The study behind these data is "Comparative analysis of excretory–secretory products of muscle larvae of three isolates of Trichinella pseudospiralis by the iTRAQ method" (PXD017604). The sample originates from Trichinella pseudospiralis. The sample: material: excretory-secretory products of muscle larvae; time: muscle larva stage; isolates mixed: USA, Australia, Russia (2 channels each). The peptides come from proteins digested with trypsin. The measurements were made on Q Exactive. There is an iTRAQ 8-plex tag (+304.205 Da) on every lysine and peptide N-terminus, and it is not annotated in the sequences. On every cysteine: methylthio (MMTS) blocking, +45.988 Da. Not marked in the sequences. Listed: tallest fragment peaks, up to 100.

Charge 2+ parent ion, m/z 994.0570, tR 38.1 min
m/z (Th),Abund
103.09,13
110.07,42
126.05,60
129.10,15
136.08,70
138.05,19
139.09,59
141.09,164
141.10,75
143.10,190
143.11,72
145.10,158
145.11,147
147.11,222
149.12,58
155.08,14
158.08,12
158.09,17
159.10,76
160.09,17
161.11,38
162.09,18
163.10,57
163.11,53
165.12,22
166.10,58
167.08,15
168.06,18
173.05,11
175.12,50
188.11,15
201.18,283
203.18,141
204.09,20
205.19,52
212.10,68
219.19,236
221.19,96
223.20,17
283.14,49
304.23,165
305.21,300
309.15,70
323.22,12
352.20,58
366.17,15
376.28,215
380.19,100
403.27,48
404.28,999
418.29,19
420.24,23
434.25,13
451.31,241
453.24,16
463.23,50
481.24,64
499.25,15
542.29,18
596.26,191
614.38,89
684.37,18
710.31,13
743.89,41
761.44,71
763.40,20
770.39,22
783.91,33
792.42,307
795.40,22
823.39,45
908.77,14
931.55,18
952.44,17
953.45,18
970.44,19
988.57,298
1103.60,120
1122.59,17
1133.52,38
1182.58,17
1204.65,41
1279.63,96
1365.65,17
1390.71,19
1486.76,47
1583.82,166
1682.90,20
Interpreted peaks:
ion	m/z
Y immonium	136.08
internal PNA	283.14
cleaved tag	305.21
internal PPN	309.15
a1	376.28
internal PPNA	380.19
b1	404.28
y1	451.31
internal PPNAT	481.24
internal PPNATN(deam)	596.26
y2	614.38
y11 2+	743.89
y3	761.44
y12-NH3 2+	783.91
y12 2+	792.42
y5	931.55
y6	988.57
y7	1103.60
y8	1204.65
y11	1486.76
y12	1583.82
Proposed sequence: VPPNATN(deam)GGLFYK
Probability correct: 99%
Mods: deamidation on N7; Formula: C78[13C]14H143N21[15N]2O25; Calculated mass: 1986.1036 Da; Explained intensity: 50%; Bonds covered: 9 of 12; Protein: Myoglobin (GLBB, A0A0V1HP80); Residues: 19-31; Precursor neutral mass: 1986.099 Da; Order not fixed by the main ion series: P3-A5, G9-L10